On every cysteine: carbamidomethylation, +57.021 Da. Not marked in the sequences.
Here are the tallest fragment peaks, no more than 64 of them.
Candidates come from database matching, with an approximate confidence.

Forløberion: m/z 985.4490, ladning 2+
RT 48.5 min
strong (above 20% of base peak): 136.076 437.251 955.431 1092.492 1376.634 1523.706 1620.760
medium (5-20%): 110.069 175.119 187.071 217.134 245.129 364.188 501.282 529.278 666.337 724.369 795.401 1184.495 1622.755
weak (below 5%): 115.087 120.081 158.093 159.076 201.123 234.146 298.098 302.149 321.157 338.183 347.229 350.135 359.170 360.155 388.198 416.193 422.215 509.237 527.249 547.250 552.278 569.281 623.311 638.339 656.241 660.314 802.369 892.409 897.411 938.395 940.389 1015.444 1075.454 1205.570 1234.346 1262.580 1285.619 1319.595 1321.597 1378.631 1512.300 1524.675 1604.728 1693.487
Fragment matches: 175.12: y_1 +R; 338.18: y_2 +Y; 437.25: y_3 +V; 552.28: y_4 +D; 623.31: y_5 +A; 724.37: y_6 +T; 795.40: y_7 +A; 955.43: y_8 +C; 1092.49: y_9 +H; 1205.57: y_10 +L; 1262.58: y_11 +G; 660.31: y_12++ +G; 1376.63: y_13 +G; 1523.71: y_14 +F; 1620.76: y_15 +P; 892.41: y_16++ +Y; 187.07: b_2 +DA; 350.14: b_3 +Y; 158.09: y_1-NH3; 321.16: y_2-NH3; 938.40: y_8-NH3; 1075.45: y_9-NH3; 802.37: y_15-NH3++; 159.08: a_2; 217.13: internal PF-CO; 245.13: internal PF; 298.10: internal HC; 302.15: internal PFG; 359.17: internal PFGG; 416.19: internal PFGGG; 529.28: internal PFGGGL; 110.07: H immonium; 120.08: F immonium; 136.08: Y immonium
First choice: DAYPFGGGLHCATADVYR
Est. probability: 99%
Molecular formula: C87H124N24O27S | Theoretical neutral mass: 1968.8788 Da | Mass error: +2.3 ppm | Matched intensity: 85% | Bonds covered: 16 of 17 | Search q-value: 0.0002 | Precursor neutral mass: 1968.883 Da | Stretches of unproven order: D1-A2

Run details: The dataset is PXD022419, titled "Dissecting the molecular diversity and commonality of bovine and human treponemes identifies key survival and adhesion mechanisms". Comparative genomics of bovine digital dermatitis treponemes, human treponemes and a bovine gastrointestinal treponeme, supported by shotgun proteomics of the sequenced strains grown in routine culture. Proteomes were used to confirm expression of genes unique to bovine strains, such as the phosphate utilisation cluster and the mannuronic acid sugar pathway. Sample conditions: organism: Treponema pedis; material: cell pellet. Enzyme used for proteolysis: trypsin. Mass spectrometer: Q Exactive.